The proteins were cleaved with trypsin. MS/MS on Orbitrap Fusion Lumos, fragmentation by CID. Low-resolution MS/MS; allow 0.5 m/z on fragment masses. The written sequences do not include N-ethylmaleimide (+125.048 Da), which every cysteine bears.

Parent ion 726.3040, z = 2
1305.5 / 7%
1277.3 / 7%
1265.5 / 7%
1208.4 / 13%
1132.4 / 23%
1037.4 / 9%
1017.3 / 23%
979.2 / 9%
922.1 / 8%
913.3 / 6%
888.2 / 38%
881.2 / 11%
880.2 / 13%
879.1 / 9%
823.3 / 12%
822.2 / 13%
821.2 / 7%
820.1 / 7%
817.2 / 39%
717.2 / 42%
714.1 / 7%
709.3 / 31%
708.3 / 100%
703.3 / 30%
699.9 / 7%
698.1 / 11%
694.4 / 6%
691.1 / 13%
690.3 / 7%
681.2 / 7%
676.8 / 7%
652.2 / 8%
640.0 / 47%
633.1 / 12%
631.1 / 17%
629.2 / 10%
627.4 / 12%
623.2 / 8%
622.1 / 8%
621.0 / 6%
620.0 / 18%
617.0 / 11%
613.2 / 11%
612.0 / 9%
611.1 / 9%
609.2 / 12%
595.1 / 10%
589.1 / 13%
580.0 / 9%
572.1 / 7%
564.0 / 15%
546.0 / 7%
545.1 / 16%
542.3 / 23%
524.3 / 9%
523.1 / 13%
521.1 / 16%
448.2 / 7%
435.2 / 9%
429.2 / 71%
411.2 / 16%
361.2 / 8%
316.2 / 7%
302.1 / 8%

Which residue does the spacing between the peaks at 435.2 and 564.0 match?
The two peaks differ by 128.8; this matches glutamate (E), residue mass 129.0.

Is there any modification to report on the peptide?
The answer is no.

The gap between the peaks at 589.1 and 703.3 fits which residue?
A gap of 114.2 fits asparagine (N), residue mass 114.0.

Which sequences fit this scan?
1. ATFDEANNCWR	confident, 99%

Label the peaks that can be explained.
y9²⁺: 640.0
p-H2O²⁺: 717.2
y5: 817.2
y6: 888.2
y4: 703.3
y7: 1017.3
y8: 1132.4
b5: 564.0
y3: 589.1
b4: 435.2
y2: 361.2
b3-H2O: 302.1
b10: 1277.3
y3-NH3: 572.1

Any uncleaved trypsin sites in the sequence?
None.

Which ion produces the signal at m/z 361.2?
The ion observed at m/z 361.2 is y2. It represents the last 2 residues (WR), charge 1+.

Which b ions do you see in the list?
b4, b5 and b10.